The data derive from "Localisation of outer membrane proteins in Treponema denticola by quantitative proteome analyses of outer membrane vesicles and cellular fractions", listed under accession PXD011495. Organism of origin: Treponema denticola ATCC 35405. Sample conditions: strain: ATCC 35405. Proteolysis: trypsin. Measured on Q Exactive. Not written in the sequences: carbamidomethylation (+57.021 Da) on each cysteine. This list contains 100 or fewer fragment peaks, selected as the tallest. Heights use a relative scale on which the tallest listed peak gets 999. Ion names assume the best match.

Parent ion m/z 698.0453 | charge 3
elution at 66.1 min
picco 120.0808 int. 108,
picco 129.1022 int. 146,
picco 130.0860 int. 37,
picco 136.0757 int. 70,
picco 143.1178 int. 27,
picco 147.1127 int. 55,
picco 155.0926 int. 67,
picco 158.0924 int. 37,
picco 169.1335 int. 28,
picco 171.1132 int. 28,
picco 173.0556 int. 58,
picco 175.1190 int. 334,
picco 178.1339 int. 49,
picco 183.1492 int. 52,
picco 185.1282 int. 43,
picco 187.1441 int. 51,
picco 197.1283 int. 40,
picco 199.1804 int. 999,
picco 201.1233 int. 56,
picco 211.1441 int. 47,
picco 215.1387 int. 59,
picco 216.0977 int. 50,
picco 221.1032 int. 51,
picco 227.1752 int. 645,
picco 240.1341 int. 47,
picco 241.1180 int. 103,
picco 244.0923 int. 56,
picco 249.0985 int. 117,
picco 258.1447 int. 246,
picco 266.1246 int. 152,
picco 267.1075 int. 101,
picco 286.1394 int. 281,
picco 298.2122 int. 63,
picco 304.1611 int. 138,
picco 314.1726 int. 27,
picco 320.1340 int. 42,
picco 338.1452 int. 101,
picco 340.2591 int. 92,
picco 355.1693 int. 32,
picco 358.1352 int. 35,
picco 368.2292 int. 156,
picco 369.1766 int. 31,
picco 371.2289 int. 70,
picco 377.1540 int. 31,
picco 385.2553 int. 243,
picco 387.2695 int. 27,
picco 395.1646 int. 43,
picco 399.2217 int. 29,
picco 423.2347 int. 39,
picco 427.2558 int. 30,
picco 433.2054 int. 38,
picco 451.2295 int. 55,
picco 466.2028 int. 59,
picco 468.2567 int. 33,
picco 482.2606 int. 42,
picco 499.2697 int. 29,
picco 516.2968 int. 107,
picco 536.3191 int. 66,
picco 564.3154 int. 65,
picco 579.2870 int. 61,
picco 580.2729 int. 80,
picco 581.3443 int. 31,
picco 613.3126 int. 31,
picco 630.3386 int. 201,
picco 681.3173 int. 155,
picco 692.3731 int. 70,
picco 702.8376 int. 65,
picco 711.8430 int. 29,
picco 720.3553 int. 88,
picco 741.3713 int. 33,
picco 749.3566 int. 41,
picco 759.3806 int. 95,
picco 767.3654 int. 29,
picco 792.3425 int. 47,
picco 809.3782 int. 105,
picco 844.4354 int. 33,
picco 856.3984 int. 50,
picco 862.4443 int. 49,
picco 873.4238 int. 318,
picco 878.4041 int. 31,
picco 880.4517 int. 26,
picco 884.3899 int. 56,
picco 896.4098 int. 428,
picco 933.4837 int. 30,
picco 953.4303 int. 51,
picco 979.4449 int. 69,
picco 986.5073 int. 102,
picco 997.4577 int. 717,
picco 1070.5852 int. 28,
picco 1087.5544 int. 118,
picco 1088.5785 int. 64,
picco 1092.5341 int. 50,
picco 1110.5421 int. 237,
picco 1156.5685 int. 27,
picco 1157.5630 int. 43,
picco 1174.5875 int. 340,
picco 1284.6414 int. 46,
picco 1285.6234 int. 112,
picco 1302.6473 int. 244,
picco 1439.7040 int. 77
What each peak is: 175.1190 is y1, 385.2553 is y3, 516.2968 is y4, 630.3386 is y5, 759.3806 is y6, 873.4238 is y7, 986.5073 is y8, 1087.5544 is y9, 1174.5875 is y10, 1302.6473 is y11, 1439.7040 is y12, 720.3553 is y12²⁺, 933.4837 is y16²⁺, 227.1752 is b2, 340.2591 is b3, 158.0924 is y1-NH3, 368.2292 is y3-NH3, 499.2697 is y4-NH3, 613.3126 is y5-NH3, 741.3713 is y6-H2O, 856.3984 is y7-NH3, 1156.5685 is y10-H2O, 1157.5630 is y10-NH3, 579.2870 is y10-NH3²⁺, 1284.6414 is y11-H2O, 1285.6234 is y11-NH3, 711.8430 is y12-NH3²⁺, 199.1804 is a2, 692.3731 is parent-NH3³⁺, 183.1492 is internal-PL-CO, 185.1282 is internal-LA, 187.1441 is internal-TI-CO, 197.1283 is internal-TI-H2O, 211.1441 is internal-PL, 215.1387 is internal-TI, 216.0977 is internal-QS, 244.0923 is internal-NE, 249.0985 is internal-EH-H2O, 266.1246 is internal-HQ, 267.1075 is internal-EH, 298.2122 is internal-ILA, 314.1726 is internal-LAE, 320.1340 is internal-AEH-H2O, 338.1452 is internal-AEH, 358.1352 is internal-NEN, 377.1540 is internal-EHQ-H2O, 395.1646 is internal-EHQ, 427.2558 is internal-ILAE, 451.2295 is internal-LAEH, 466.2028 is internal-AEHQ
Matches:
  IIILAEHQSTINENMPLR - 99%
Modified residues: none
Elemental formula: C91H154N26O28S
Theoretical neutral mass: 2091.1147 Da
Precursor error: -0.3 ppm